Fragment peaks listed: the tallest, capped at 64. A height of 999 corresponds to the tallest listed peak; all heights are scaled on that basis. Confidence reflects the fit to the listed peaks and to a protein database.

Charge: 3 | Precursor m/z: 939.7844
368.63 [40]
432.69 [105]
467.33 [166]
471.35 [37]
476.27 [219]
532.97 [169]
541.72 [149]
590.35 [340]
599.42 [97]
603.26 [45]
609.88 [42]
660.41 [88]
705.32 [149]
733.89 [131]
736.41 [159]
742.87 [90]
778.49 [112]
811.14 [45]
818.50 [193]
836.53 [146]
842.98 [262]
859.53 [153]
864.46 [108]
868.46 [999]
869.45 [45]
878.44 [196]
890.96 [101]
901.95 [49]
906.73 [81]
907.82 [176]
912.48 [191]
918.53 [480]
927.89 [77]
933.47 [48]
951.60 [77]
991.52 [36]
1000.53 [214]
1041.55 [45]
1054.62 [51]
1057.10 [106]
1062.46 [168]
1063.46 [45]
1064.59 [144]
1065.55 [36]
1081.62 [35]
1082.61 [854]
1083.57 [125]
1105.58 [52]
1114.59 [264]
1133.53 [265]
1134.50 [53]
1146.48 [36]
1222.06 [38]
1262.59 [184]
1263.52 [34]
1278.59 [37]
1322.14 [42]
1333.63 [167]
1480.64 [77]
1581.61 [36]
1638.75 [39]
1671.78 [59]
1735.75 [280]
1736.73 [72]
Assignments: 368.63 -> b4²⁺; 432.69 -> b5²⁺; 467.33 -> y9²⁺ or b6-H2O²⁺; 471.35 -> b2; 476.27 -> y4; 541.72 -> b7²⁺; 590.35 -> y6; 599.42 -> b3; 705.32 -> y7; 736.41 -> b4; 742.87 -> b11²⁺; 778.49 -> b12²⁺; 818.50 -> y8; 836.53 -> a5; 842.98 -> b13²⁺; 859.53 -> y17-H2O²⁺; 864.46 -> b5; 868.46 -> y17²⁺; 878.44 -> b14²⁺; 951.60 -> b6; 991.52 -> b16-H2O²⁺; 1000.53 -> b16²⁺; 1041.55 -> y20²⁺; 1054.62 -> a7; 1057.10 -> b17²⁺; 1062.46 -> y10; 1063.46 -> y10 iso1; 1064.59 -> b7-H2O; 1082.61 -> b7; 1083.57 -> b7 iso1; 1105.58 -> b18-H2O²⁺; 1114.59 -> b18²⁺; 1133.53 -> y11; 1134.50 -> y11 iso1; 1222.06 -> b21²⁺; 1262.59 -> y12; 1263.52 -> y12 iso1; 1278.59 -> b22²⁺; 1322.14 -> b23²⁺; 1333.63 -> y13; 1480.64 -> y14; 1581.61 -> y15; 1638.75 -> y16; 1735.75 -> y17; 1736.73 -> y17 iso1
Likeliest peptide: (tmt)-LQQHQSMPGTM(ox)AEAEDLDGGTLSR
Estimated probability: 99%
Modifications: a TMT 6/10/11-plex tag on the N-terminus and oxidation on M11 | Elemental formula: C112[13C]4H190N33[15N]O43S2 | Calculated monoisotopic mass: 2816.3272 Da | Share of listed intensity explained: 79% | Bonds covered: 20 of 23 | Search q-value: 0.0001 | From protein: Exocyst complex component 1 (EXOC1, Q9NV70) | Protein positions: 539-562 | Organism: Homo sapiens | Precursor neutral mass: 2816.331 Da

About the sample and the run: Sampled organism(s): Homo sapiens. For digestion, trypsin was used. Fragmentation by CID; spectra measured on Orbitrap Fusion Lumos. Fragment m/z values are accurate only to about 0.5.